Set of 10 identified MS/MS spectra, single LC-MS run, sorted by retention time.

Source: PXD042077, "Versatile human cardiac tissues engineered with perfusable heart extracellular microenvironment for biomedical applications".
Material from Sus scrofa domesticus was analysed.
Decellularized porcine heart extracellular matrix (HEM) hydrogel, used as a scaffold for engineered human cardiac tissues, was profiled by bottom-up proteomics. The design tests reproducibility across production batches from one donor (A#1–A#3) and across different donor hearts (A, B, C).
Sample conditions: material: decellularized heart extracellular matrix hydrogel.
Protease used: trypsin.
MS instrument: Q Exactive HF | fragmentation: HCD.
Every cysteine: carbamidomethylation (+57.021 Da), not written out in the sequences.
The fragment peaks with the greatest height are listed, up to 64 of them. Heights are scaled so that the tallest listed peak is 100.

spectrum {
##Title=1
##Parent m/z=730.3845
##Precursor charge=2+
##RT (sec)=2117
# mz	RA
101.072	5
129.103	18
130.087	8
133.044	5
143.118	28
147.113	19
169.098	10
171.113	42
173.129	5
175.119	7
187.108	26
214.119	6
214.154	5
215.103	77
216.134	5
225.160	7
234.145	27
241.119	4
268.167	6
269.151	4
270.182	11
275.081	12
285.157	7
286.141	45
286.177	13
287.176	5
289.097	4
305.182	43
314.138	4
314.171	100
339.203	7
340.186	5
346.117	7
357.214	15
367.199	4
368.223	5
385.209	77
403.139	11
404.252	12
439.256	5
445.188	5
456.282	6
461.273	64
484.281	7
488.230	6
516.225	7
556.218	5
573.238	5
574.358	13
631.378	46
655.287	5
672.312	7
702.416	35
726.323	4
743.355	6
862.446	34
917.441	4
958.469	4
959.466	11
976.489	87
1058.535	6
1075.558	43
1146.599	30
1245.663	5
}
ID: VDVAVNCAGIGVASK (prob. 0.99)
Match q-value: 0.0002; Precursor neutral mass: 1458.754 Da
Peak assignments:
| m/z | ion |
|---|---|
| 129.103 | y1-H2O |
| 130.087 | y1-NH3 |
| 133.044 | imm. C(cam) |
| 143.118 | internal VA-CO |
| 147.113 | y1 |
| 171.113 | internal VA |
| 187.108 | a2 |
| 214.119 | internal VN |
| 215.103 | b2 |
| 216.134 | y2-H2O |
| 234.145 | y2 |
| 270.182 | internal VAV |
| 275.081 | internal NC |
| 285.157 | internal AVN |
| 286.141 | internal DVA |
| 286.177 | a3 |
| 287.176 | y3-H2O |
| 289.097 | internal CAG |
| 305.182 | y3 |
| 314.171 | b3 |
| 346.117 | internal NCA |
| 357.214 | a4 |
| 367.199 | b4-H2O |
| 385.209 | b4 |
| 403.139 | internal NCAG |
| 404.252 | y4 |
| 445.188 | internal AVNC |
| 456.282 | a5 |
| 461.273 | y5 |
| 484.281 | b5 |
| 574.358 | y6 |
| 631.378 | y7 |
| 702.416 | y8 |
| 862.446 | y9 |
| 959.466 | y10-NH3 |
| 976.489 | y10 |
| 1058.535 | y11-NH3 |
| 1075.558 | y11 |
| 1146.599 | y12 |
| 1245.663 | y13 |

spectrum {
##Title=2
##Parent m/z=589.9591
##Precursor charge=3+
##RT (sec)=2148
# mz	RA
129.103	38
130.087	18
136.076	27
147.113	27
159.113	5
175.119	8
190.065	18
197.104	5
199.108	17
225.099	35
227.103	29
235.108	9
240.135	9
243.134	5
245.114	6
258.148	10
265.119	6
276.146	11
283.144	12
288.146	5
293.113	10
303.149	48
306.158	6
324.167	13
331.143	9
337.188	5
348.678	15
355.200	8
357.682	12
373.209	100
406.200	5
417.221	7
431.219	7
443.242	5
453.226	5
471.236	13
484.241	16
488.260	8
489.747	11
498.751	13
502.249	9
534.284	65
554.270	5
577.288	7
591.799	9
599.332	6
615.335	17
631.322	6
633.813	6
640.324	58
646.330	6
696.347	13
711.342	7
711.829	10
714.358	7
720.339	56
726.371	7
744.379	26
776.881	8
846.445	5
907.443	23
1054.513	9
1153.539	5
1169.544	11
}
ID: HSVFKDFYELEPEK (prob. 0.99)
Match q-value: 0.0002; Precursor neutral mass: 1766.855 Da
Peak assignments:
| m/z | ion |
|---|---|
| 129.103 | y1-H2O |
| 130.087 | y1-NH3 |
| 136.076 | imm. Y |
| 147.113 | y1 |
| 197.104 | a2 |
| 199.108 | internal EP-CO |
| 225.099 | b2 |
| 227.103 | internal EP |
| 243.134 | internal EL |
| 258.148 | y2-H2O |
| 265.119 | internal YE-CO |
| 293.113 | internal YE |
| 306.158 | b3-H2O |
| 324.167 | b3 |
| 348.678 | b6-H2O²⁺ |
| 355.200 | y3-H2O |
| 357.682 | b6²⁺ |
| 373.209 | y3 |
| 406.200 | internal YEL |
| 431.219 | b7²⁺ |
| 443.242 | a4 |
| 453.226 | b4-H2O |
| 471.236 | b4 |
| 484.241 | y4-H2O |
| 502.249 | y4 |
| 599.332 | b5 |
| 615.335 | y5 |
| 633.813 | b10²⁺ |
| 696.347 | b6-H2O |
| 714.358 | b6 |
| 726.371 | y6-H2O |
| 744.379 | y6 |
| 907.443 | y7 |
| 1054.513 | y8 |
| 1153.539 | b9 |
| 1169.544 | y9 |

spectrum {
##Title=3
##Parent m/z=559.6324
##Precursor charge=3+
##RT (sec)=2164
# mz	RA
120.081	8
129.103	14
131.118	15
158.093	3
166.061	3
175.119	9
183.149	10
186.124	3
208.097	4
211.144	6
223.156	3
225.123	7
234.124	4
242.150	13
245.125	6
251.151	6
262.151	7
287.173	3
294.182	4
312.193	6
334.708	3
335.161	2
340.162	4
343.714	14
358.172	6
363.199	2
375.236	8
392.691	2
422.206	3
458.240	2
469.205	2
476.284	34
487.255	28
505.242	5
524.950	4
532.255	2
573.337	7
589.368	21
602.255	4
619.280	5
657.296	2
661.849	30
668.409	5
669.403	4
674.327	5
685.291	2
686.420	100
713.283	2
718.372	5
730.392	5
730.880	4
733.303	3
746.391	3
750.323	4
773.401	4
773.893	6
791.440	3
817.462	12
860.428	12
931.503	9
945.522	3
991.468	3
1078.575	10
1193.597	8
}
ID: LQGGKDFNMPLTISR (prob. 0.99)
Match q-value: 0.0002; Precursor neutral mass: 1675.875 Da
Peak assignments:
| m/z | ion |
|---|---|
| 120.081 | imm. F |
| 158.093 | y1-NH3 |
| 175.119 | y1 |
| 183.149 | internal PL-CO |
| 186.124 | internal GK |
| 211.144 | internal PL |
| 225.123 | b2-NH3 |
| 242.150 | b2 |
| 245.125 | y2-NH3 |
| 262.151 | y2 |
| 294.182 | internal PLT-H2O |
| 312.193 | internal PLT |
| 334.708 | y6-H2O²⁺ |
| 343.714 | y6²⁺ |
| 358.172 | internal GGKD |
| 375.236 | y3 |
| 422.206 | b8-NH3²⁺ |
| 476.284 | y4 |
| 505.242 | internal KDFN |
| 589.368 | y5 |
| 668.409 | y6-H2O |
| 686.420 | y6 |
| 718.372 | y13²⁺ |
| 746.391 | b7 |
| 773.401 | y14-H2O²⁺ |
| 773.893 | y14-NH3²⁺ |
| 817.462 | y7 |
| 860.428 | b8 |
| 931.503 | y8 |
| 991.468 | b9 |
| 1078.575 | y9 |
| 1193.597 | y10 |

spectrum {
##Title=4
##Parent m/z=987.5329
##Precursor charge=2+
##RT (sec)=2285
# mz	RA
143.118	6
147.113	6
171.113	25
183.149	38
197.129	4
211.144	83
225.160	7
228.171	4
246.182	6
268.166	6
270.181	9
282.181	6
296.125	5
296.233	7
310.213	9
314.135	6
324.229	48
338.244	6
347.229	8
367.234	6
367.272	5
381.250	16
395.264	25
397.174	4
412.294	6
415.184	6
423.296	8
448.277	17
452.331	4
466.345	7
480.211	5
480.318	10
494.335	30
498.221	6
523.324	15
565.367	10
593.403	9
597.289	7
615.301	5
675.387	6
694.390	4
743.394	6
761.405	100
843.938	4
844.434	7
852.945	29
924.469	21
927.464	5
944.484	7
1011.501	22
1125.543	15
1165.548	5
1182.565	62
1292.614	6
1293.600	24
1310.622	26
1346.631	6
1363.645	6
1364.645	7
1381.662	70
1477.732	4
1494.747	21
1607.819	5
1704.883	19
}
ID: VAVPLIAQGNSYPSETTVK (prob. 0.99)
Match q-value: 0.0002; Precursor neutral mass: 1973.051 Da
Peak assignments:
| m/z | ion |
|---|---|
| 143.118 | a2 |
| 147.113 | y1 |
| 171.113 | b2 |
| 183.149 | internal PL-CO |
| 197.129 | internal VP |
| 211.144 | internal PL |
| 228.171 | y2-H2O |
| 246.182 | y2 |
| 268.166 | internal AVP |
| 270.181 | b3 |
| 296.125 | internal PSE-H2O |
| 310.213 | internal VPL |
| 314.135 | internal PSE |
| 324.229 | internal PLI |
| 347.229 | y3 |
| 367.234 | b4 |
| 381.250 | internal AVPL |
| 395.264 | internal PLIA |
| 415.184 | internal PSET |
| 423.296 | internal VPLI |
| 448.277 | y4 |
| 480.318 | b5 |
| 523.324 | internal PLIAQ |
| 593.403 | b6 |
| 615.301 | internal PSETTV |
| 743.394 | y7-H2O |
| 761.405 | y7 |
| 843.938 | y16-H2O²⁺ |
| 844.434 | y16-NH3²⁺ |
| 852.945 | y16²⁺ |
| 924.469 | y8 |
| 1011.501 | y9 |
| 1125.543 | y10 |
| 1165.548 | y11-NH3 |
| 1182.565 | y11 |
| 1292.614 | y12-H2O |
| 1293.600 | y12-NH3 |
| 1310.622 | y12 |
| 1363.645 | y13-H2O |
| 1364.645 | y13-NH3 |
| 1381.662 | y13 |
| 1494.747 | y14 |
| 1607.819 | y15 |
| 1704.883 | y16 |

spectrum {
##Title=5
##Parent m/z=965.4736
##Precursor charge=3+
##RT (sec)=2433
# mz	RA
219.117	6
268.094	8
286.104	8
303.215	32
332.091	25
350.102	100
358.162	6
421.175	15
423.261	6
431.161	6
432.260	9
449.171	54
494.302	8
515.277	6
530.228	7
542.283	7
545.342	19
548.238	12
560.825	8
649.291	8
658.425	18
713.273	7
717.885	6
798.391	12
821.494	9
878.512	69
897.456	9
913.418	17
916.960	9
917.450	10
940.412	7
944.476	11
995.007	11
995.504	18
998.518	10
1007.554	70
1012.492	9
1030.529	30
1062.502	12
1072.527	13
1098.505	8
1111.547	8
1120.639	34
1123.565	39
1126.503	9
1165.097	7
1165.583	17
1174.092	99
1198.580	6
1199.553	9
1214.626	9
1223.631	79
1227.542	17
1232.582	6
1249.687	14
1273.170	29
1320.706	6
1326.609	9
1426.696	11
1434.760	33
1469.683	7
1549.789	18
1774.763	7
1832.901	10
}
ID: DSM[+15.9949]VVTWARPADDGGAEIEGYILEKR (prob. 0.99)
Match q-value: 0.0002; Precursor neutral mass: 2893.399 Da
Peak assignments:
| m/z | ion |
|---|---|
| 286.104 | b3-CH4SO |
| 303.215 | y2 |
| 332.091 | b3-H2O |
| 350.102 | b3 |
| 421.175 | a4 |
| 431.161 | b4-H2O |
| 432.260 | y3 |
| 449.171 | b4 |
| 515.277 | internal TWAR |
| 530.228 | b5-H2O |
| 545.342 | y4 |
| 548.238 | b5 |
| 560.825 | y9²⁺ |
| 649.291 | b6 |
| 658.425 | y5 |
| 717.885 | y13²⁺ |
| 821.494 | y6 |
| 878.512 | y7 |
| 916.960 | y17²⁺ |
| 995.007 | y18²⁺ |
| 995.504 | y18²⁺ M+1 |
| 1007.554 | y8 |
| 1030.529 | y19²⁺ |
| 1062.502 | b9 |
| 1120.639 | y9 |
| 1123.565 | y20²⁺ |
| 1165.097 | y21-H2O²⁺ |
| 1165.583 | y21-NH3²⁺ |
| 1174.092 | y21²⁺ |
| 1214.626 | y22-H2O²⁺ |
| 1223.631 | y22²⁺ |
| 1249.687 | y10 |
| 1273.170 | y23²⁺ |
| 1320.706 | y11 |
| 1434.760 | y13 |
| 1549.789 | y14 |
| 1774.763 | b17 |
| 1832.901 | y17 |

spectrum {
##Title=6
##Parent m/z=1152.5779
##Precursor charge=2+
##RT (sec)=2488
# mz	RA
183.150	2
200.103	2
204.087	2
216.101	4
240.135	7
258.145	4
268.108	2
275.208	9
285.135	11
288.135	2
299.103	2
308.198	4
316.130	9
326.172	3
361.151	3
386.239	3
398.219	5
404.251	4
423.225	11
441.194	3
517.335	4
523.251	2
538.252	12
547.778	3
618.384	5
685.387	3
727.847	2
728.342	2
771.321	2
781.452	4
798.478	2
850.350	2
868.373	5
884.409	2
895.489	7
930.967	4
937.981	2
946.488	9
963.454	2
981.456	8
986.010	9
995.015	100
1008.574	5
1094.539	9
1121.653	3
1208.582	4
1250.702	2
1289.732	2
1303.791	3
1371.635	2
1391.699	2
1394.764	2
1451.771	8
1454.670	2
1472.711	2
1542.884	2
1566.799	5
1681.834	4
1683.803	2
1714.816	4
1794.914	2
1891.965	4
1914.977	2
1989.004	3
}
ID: WEPPLDDGGSEIINYTLEKK (prob. 0.99)
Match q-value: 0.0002; Precursor neutral mass: 2303.141 Da
Peak assignments:
| m/z | ion |
|---|---|
| 240.135 | internal EK-H2O |
| 258.145 | internal EK |
| 275.208 | y2 |
| 288.135 | a2 |
| 308.198 | internal PPL |
| 316.130 | b2 |
| 326.172 | internal PLD |
| 386.239 | y3-H2O |
| 404.251 | y3 |
| 423.225 | internal PPLD |
| 517.335 | y4 |
| 538.252 | internal PPLDD |
| 618.384 | y5 |
| 781.452 | y6 |
| 895.489 | y7 |
| 937.981 | y17-NH3²⁺ |
| 946.488 | y17²⁺ |
| 986.010 | y18-H2O²⁺ |
| 995.015 | y18²⁺ |
| 1008.574 | y8 |
| 1121.653 | y9 |
| 1250.702 | y10 |
| 1394.764 | y12 |
| 1451.771 | y13 |
| 1566.799 | y14 |
| 1681.834 | y15 |
| 1794.914 | y16 |
| 1891.965 | y17 |
| 1989.004 | y18 |

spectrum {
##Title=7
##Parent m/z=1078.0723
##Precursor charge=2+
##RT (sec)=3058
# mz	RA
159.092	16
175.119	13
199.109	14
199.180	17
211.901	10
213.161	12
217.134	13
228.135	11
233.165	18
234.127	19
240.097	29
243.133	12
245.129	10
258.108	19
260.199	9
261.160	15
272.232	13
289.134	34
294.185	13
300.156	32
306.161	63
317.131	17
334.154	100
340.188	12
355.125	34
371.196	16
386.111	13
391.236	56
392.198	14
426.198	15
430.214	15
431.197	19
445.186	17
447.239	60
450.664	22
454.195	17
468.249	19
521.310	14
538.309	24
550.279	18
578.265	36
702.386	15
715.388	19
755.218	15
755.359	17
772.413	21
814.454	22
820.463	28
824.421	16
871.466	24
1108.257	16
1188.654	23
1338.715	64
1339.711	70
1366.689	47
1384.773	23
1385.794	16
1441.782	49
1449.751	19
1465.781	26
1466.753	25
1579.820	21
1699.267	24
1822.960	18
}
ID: WFLLEQPEIQVAYFPFK (prob. 0.99)
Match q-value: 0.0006; Precursor neutral mass: 2154.130 Da
Peak assignments:
| m/z | ion |
|---|---|
| 159.092 | imm. W |
| 294.185 | y2 |
| 306.161 | a2 |
| 334.154 | b2 |
| 340.188 | internal PEI |
| 371.196 | internal LEQ |
| 391.236 | y3 |
| 392.198 | internal FPF |
| 447.239 | b3 |
| 468.249 | internal LEQP |
| 538.309 | y4 |
| 772.413 | y6 |
| 871.466 | y7 |
| 1338.715 | y11 |
| 1339.711 | y11 M+1 |
| 1366.689 | b11-NH3 |
| 1449.751 | y12-NH3 |
| 1466.753 | y12 |

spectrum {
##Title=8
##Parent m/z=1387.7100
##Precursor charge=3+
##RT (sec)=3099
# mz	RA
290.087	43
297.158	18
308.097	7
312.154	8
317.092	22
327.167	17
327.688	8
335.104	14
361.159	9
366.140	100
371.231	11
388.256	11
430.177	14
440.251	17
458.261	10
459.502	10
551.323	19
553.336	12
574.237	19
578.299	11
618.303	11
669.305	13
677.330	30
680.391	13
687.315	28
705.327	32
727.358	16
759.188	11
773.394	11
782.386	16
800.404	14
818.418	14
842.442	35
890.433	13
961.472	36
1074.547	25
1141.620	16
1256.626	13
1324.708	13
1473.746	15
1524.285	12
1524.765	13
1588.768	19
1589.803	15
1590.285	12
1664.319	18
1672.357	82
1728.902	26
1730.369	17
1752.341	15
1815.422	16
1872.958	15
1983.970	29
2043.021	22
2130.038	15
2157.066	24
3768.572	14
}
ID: SCSLSGLLPAQTSLEYALLDAVTQEEKDSLVYQYLQK (prob. 0.90)
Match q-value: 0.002; Precursor neutral mass: 4160.108 Da
Peak assignments:
| m/z | ion |
|---|---|
| 297.158 | internal PAQ |
| 317.092 | b3-H2O |
| 335.104 | b3 |
| 361.159 | internal CSL |
| 371.231 | y3-NH3 |
| 388.256 | y3 |
| 430.177 | b4-H2O |
| 551.323 | y4 |
| 574.237 | b6-H2O |
| 677.330 | a7 |
| 687.315 | b7-H2O |
| 705.327 | b7 |
| 800.404 | b8-H2O |
| 818.418 | b8 |
| 842.442 | y6 |
| 1141.620 | y9 |
| 1473.746 | y25²⁺ |
| 1524.285 | y26²⁺ |
| 1672.357 | y29²⁺ |
| 1728.902 | y30²⁺ |
| 2157.066 | y18 |

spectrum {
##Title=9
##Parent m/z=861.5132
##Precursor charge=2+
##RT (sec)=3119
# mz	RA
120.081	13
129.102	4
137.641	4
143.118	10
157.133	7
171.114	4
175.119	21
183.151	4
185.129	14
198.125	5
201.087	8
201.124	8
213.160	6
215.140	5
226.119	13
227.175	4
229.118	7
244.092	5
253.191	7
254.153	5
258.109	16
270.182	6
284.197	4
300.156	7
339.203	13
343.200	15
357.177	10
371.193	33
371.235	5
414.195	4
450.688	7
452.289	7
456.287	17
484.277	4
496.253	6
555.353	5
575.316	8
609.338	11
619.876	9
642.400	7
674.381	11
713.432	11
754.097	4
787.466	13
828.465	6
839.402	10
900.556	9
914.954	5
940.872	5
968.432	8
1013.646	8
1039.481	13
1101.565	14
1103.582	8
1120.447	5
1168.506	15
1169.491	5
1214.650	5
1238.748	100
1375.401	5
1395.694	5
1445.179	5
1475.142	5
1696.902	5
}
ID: IAEGIPQLLIVLTADR (prob. 0.99)
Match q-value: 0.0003; Precursor neutral mass: 1721.012 Da
Peak assignments:
| m/z | ion |
|---|---|
| 157.133 | a2 |
| 175.119 | y1 |
| 185.129 | b2 |
| 258.109 | internal AEG |
| 300.156 | internal EGI |
| 339.203 | internal IPQ |
| 343.200 | a4 |
| 371.193 | b4 |
| 452.289 | internal IPQL |
| 484.277 | b5 |
| 575.316 | y5 |
| 619.876 | y11²⁺ |
| 674.381 | y6 |
| 787.466 | y7 |
| 900.556 | y8 |
| 1013.646 | y9 |
| 1238.748 | y11 |

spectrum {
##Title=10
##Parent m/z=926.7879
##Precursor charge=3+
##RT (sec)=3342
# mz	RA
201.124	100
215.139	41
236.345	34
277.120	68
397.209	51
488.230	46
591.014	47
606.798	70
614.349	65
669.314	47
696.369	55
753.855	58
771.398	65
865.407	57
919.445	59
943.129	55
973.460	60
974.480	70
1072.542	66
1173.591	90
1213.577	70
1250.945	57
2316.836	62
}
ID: DINAEEKDTITFEVTVNYEGISYK (prob. 0.90)
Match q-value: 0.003; Precursor neutral mass: 2777.342 Da
Peak assignments:
| m/z | ion |
|---|---|
| 201.124 | a2 |
| 215.139 | internal TI |
| 277.120 | internal FE |
| 397.209 | y3 |
| 606.798 | b11-H2O²⁺ |
| 696.369 | y6 |
| 753.855 | b13²⁺ |
| 973.460 | y8 |
| 1072.542 | y9 |
| 1173.591 | y10 |
| 1213.577 | b11-NH3 |